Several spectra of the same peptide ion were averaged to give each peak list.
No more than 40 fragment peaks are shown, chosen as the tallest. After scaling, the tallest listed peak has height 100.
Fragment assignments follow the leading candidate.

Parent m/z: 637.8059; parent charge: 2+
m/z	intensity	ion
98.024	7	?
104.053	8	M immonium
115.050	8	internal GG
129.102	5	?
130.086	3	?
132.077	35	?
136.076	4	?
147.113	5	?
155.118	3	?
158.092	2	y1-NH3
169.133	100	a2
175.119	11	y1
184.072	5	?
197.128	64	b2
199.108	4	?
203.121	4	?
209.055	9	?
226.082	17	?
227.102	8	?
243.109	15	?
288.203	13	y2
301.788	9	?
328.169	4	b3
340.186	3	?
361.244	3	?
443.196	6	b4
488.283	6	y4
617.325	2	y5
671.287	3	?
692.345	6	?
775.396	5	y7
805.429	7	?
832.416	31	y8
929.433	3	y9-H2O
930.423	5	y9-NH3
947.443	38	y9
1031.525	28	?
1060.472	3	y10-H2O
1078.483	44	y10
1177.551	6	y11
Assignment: PVMN(+0.98)GGTEAELR
P(correct): 0.99
PTMs: deamidation on N4
Elemental formula: C52H87N15O20S
Intensity explained: 67%
Backbone bonds with an ion: 9 of 11
Protein match: Valine--tRNA ligase (valS, P07118)
Residues: 722-733
Taxon: Escherichia coli

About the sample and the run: This sample is of Escherichia coli origin. Precursor fragmentation: HCD.